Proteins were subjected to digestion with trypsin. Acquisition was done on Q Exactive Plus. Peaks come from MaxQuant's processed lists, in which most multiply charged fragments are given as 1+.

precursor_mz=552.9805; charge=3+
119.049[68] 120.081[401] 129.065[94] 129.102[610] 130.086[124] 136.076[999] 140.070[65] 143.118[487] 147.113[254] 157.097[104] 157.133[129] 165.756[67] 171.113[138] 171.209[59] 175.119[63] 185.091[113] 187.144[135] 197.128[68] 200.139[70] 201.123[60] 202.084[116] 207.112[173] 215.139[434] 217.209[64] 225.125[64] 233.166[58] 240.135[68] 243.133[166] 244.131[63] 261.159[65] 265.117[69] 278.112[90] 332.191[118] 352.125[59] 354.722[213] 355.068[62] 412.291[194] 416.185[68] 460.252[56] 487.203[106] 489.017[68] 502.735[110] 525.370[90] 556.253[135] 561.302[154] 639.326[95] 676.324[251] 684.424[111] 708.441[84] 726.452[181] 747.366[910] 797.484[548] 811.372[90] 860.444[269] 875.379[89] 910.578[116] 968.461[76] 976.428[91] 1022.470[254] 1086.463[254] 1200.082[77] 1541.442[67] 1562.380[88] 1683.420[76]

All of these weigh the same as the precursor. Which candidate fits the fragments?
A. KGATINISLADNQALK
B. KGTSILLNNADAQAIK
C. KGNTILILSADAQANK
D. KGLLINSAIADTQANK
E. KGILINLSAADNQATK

D; KGLLINSAIADTQANK. Matched b and y ions by option: 1 for A, 1 for B, 4 for C, 13 for D and 7 for E.

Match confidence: high
Annotation:
| m/z | ion |
|---|---|
| 129.102 | y1-H2O |
| 130.086 | y1-NH3 |
| 147.113 | y1 |
| 244.131 | y2-NH3 |
| 261.159 | y2 |
| 332.191 | y3 |
| 354.722 | b7-H2O^2 |
| 412.291 | b4 |
| 460.252 | y4 |
| 525.370 | b5 |
| 561.302 | y5 |
| 676.324 | y6 |
| 708.441 | b7-H2O |
| 726.452 | b7 |
| 747.366 | y7 |
| 797.484 | b8 |
| 860.444 | y8 |
| 910.578 | b9 |